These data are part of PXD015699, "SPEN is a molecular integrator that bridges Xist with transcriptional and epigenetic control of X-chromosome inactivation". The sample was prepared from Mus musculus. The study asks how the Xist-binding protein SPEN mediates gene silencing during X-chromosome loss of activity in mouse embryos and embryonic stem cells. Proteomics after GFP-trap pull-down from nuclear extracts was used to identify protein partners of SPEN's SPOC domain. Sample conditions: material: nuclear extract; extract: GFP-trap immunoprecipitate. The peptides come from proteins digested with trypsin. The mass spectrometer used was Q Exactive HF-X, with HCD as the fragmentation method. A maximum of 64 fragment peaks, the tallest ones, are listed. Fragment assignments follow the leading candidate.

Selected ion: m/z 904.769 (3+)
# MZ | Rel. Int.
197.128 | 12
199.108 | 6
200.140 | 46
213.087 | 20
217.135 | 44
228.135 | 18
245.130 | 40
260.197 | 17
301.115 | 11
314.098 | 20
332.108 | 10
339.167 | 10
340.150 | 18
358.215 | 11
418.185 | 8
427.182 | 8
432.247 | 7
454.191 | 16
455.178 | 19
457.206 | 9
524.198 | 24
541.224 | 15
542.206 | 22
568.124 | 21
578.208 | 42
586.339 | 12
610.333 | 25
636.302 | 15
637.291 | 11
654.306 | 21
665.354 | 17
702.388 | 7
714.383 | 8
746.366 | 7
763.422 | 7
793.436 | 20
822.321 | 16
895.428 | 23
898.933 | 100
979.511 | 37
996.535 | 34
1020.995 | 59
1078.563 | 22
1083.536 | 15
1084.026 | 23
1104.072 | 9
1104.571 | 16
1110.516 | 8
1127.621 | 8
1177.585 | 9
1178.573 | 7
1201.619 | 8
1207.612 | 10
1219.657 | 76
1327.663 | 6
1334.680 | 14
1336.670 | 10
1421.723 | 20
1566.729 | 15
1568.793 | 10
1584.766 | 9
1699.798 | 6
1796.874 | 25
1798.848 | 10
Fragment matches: 260.197 -> y2; 665.354 -> y5; 793.436 -> y6; 1219.657 -> y10; 610.333 -> y10²⁺; 1334.680 -> y11; 1421.723 -> y12; 1584.766 -> y13; 1699.798 -> y14; 1796.874 -> y15; 898.933 -> y15²⁺; 1020.995 -> y17²⁺; 1178.573 -> y20²⁺; 228.135 -> b2; 339.167 -> b3-H2O; 340.150 -> b3-NH3; 454.191 -> b4-H2O; 455.178 -> b4-NH3; 541.224 -> b5-H2O; 542.206 -> b5-NH3; 654.306 -> b6-H2O; 1110.516 -> b10-H2O; 200.140 -> a2; 199.108 -> int PT; 213.087 -> int PD; 217.135 -> int PF-CO; 245.130 -> int PF; 314.098 -> int EDS-H2O; 332.108 -> int EDS; 358.215 -> int LPF; 457.206 -> int PFPD; 578.208 -> int PDYSD
Candidate: QVEDSLPFPDYSDPTEVKFEELK (0.99)
Mods: none
Calculated monoisotopic mass: 2711.2854 Da
Share of listed intensity explained: 64%
Backbone bonds with an ion: 12 of 22
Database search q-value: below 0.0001
Observed mass: 2711.285 Da